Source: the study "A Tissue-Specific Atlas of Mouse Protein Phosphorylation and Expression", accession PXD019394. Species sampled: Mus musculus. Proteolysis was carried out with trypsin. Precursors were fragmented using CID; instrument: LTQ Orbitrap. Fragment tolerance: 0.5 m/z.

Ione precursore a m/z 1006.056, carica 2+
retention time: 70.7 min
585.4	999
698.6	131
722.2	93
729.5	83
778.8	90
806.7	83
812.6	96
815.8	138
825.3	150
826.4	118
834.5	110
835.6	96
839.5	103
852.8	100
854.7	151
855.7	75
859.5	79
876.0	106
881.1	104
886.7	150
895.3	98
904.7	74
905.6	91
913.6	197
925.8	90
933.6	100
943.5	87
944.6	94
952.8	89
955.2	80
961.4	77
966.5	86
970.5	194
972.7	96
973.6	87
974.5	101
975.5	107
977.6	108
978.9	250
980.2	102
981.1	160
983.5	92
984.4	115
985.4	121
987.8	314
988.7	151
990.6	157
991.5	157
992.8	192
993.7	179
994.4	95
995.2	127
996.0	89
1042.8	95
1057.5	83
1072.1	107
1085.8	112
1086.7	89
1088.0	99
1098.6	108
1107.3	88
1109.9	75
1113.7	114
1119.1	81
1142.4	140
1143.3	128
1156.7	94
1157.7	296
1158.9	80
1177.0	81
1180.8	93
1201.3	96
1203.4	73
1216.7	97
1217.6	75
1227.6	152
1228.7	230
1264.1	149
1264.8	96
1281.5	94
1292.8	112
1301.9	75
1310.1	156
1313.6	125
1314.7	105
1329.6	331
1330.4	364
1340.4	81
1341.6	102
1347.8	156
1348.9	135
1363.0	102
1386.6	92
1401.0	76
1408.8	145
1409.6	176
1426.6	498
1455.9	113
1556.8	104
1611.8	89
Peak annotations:
y5: 585.4
y6 +I: 698.6
y7 +N: 812.6
y8 +T: 913.6
y9 +E: 1042.8
y10 +N[Deamidated]: 1157.7
y11 +A: 1228.7
y13 +NL: 1455.9
y14 +T: 1556.8
b10: 1098.6
b13 +TNI: 1426.6
y10 M+1: 1158.9
First choice: LEVLTNLAN[Deamidated]ETNIPTVLR
Certainty: fair, 75%
Competing matches: LEVLTN[Deamidated]LANETNIPTVLR - speculative, 20%
The peaks do not settle the modification site.
Protein: AP-3 complex subunit beta-2 (Ap3b2, Q9JME5) | Organism: Mus musculus